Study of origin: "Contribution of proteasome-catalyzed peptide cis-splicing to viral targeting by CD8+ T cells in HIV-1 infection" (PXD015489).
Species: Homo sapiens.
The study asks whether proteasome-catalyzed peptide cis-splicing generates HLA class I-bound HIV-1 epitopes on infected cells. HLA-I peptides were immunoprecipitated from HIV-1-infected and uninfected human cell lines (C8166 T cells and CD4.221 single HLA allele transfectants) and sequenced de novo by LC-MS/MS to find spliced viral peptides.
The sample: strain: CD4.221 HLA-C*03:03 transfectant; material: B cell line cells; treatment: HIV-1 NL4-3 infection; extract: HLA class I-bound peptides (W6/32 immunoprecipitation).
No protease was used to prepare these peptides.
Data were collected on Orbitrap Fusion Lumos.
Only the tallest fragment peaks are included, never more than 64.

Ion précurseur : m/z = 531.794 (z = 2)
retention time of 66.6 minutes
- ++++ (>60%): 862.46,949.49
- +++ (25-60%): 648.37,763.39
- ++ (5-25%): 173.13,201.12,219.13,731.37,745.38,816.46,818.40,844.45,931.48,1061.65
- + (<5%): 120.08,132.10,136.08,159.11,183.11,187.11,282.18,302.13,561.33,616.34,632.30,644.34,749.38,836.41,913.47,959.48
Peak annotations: y1 +L = 132.10; y2 +S = 219.13; y5 +RSV = 561.33; y6 +S = 648.37; y7 +D = 763.39; y8 +V = 862.46; y9 +S = 949.49; b2 +IS = 201.12; b7 = 745.38; b8 +V = 844.45; b9 +S = 931.48; b2-H2O = 183.11; b3-H2O = 282.18; b9-H2O = 913.47; a2 = 173.13; a8 = 816.46; int. SV-CO = 159.11; int. SV = 187.11; int. SVD = 302.13
Plausible peptides:
1. ISVDSRSVSL (confidence 99%)
Elemental formula: C44H79N13O17; Explained intensity: 90%; Cleavages seen: 8 of 9; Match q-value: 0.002; Source protein: Interleukin-21 receptor (IL21R, Q9HBE5); Location: 176-185; Organism: Homo sapiens; Measured neutral mass: 1061.573 Da